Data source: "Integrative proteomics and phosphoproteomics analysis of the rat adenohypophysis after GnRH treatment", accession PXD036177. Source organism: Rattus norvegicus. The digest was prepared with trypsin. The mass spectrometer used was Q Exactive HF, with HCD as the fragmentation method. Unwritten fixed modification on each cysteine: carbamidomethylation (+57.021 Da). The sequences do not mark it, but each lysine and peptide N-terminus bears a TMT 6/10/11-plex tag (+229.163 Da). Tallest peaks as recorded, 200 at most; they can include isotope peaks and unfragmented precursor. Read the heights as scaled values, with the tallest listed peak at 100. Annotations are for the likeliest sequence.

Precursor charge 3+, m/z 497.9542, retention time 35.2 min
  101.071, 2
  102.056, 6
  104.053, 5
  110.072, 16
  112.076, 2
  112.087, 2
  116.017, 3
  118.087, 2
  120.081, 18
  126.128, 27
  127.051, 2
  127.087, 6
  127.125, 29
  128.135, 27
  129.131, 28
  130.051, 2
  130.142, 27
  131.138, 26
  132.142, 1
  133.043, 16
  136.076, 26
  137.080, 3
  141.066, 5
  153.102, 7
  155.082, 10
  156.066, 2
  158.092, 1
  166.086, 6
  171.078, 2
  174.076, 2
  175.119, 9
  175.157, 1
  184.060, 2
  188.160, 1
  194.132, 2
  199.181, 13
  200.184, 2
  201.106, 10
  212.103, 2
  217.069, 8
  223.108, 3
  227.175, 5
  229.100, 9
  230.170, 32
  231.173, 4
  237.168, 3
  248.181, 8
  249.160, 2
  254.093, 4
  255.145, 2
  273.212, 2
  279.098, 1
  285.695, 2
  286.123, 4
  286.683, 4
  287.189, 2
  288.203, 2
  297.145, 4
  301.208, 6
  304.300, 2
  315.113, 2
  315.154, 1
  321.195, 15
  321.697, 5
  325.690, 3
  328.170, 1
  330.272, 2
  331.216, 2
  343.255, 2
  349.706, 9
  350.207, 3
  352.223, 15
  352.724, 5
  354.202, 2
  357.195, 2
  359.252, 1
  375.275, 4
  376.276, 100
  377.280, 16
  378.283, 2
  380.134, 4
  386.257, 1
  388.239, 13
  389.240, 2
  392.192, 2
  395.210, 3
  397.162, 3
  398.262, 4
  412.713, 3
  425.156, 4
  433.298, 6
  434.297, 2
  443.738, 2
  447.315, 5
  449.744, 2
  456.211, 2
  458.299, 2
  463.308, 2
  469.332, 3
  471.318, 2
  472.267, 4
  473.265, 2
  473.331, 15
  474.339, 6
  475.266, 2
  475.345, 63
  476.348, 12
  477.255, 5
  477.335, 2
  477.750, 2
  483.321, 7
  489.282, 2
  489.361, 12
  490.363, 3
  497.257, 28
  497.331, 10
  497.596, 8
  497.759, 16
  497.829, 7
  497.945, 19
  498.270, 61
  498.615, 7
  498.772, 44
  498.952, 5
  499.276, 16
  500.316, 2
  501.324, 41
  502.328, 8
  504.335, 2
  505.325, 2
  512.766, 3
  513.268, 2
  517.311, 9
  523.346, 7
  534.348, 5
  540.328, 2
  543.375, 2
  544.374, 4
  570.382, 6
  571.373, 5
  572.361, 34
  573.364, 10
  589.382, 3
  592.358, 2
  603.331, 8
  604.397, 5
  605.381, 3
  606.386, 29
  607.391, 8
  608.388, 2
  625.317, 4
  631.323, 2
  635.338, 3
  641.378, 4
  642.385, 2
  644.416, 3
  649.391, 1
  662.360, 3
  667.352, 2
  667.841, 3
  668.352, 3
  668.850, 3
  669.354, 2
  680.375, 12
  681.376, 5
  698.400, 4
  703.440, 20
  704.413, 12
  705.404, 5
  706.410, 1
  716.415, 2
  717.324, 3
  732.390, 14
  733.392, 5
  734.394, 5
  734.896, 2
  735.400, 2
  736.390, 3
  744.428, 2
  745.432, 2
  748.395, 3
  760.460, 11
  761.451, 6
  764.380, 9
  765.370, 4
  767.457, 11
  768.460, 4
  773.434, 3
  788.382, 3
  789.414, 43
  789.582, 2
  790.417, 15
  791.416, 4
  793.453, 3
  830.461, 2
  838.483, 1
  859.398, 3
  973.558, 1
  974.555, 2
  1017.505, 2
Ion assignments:
376.276: y1
475.345: y2
606.386: y3
703.440: y4
352.223: y4++
760.460: y5
301.208: b1
388.239: b2
501.324: b3
572.361: b4
732.390: b5
789.414: b6
1017.505: b8
359.252: y1-NH3
273.212: a1
473.331: a3
127.087: internal GP-CO
155.082: internal GP
201.106: internal PM-CO
229.100: internal PM
286.123: internal GPM
315.113: internal CGP
328.170: internal PMV
104.053: immonium M
133.043: immonium C(cam)
230.170: cleaved tag
126.128: tag reporter
127.125: tag reporter
128.135: tag reporter
129.131: tag reporter
130.142: tag reporter
131.138: tag reporter
132.142: tag reporter 13C
231.173: cleaved tag 13C
352.724: y4++ 13C
377.280: y1 13C
378.283: y1 13C2
389.240: b2 13C
474.339: a3 13C
476.348: y2 13C
502.328: b3 13C
573.364: b4 13C
607.391: y3 13C
733.392: b5 13C
734.394: b5 13C2
735.400: b5 13C3
790.417: b6 13C
791.416: b6 13C2
Leading candidate: ASLACGPMVK - confident, 99%
Modifications: only the fixed ones | Formula: C59[13C]8H116N14[15N]2O17S2 | Mass error: +3.5 ppm | Intensity explained: 50% | Bond coverage: 9 of 9 | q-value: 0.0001 | Observed mass: 1490.841 Da